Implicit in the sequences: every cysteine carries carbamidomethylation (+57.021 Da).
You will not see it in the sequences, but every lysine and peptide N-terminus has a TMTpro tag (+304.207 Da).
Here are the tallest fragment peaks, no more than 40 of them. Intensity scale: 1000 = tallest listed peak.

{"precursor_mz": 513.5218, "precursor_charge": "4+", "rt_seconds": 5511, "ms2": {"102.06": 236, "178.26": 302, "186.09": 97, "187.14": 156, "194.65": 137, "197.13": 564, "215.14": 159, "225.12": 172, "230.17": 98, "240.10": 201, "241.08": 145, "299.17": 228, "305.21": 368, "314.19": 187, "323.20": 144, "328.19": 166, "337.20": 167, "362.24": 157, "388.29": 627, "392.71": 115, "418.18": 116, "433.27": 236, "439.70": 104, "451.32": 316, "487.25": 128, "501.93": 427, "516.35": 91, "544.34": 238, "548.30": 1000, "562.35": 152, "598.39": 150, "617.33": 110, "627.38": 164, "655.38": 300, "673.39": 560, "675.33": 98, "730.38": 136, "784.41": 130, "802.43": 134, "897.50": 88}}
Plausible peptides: {"GADPEETILNAFK with a calcium ion in place of two protons (+37.947 Da); the site is not settled": 0.40, "something else": 0.60}
Identified fragments:
mz,ion
451.32,y1
598.39,y2
362.24,b1
433.27,b2
548.30,b3
299.17,LNA internal
102.06,imm E
305.21,intact tag

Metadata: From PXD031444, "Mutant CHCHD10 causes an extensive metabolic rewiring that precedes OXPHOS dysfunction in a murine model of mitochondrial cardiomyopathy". Sample: Mus musculus. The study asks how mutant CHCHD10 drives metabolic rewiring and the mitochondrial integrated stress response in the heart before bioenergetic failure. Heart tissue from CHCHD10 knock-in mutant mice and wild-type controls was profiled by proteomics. Recorded for this sample: material: heart. The peptides come from proteins digested with trypsin. Fragment spectra were generated by HCD and measured on Orbitrap Fusion Lumos.